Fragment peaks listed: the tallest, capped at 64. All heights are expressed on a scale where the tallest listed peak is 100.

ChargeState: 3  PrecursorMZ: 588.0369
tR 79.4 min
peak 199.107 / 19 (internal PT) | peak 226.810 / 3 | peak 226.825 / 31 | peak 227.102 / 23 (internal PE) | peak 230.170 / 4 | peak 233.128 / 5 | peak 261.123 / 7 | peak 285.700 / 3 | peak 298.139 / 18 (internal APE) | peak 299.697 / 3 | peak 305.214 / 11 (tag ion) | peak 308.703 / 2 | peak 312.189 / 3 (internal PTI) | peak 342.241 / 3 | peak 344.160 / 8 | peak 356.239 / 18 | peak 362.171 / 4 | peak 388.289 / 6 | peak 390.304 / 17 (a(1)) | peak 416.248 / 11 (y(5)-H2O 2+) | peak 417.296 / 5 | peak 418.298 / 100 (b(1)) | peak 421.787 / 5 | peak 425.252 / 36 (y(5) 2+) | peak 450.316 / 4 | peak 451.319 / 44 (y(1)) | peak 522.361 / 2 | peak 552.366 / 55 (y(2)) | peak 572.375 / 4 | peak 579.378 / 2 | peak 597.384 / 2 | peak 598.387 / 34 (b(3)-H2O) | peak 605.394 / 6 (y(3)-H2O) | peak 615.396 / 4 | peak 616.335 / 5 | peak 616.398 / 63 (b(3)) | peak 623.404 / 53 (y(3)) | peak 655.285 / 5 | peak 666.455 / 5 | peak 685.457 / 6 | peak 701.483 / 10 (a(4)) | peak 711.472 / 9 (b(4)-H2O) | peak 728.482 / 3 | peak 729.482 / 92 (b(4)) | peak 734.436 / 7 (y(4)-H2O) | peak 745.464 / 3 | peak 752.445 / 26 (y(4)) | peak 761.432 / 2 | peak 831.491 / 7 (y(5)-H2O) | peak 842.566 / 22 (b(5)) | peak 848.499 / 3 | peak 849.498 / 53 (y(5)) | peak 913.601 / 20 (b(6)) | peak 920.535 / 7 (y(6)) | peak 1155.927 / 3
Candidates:
* [TMTpro]-IPTILAPEATK[TMTpro]	near certain, 99%
Chemical formula: C69[13C]14H142N14[15N]4O22
Precursor mass error: -0.5 ppm
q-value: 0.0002
Protein's organism: Bdellovibrio bacteriovorus
Measured neutral mass: 1761.089 Da

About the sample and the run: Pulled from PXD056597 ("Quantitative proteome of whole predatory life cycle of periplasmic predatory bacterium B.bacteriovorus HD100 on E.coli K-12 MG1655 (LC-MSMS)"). Species: Bdellovibrio bacteriovorus HD100. Conditions of this sample: strain: HD100 and K-12 MG1655; material: cell pellet; genotype: wild type; medium: Ca/HEPES buffer. Cleavage enzyme: trypsin. These spectra were measured on Orbitrap Fusion Lumos.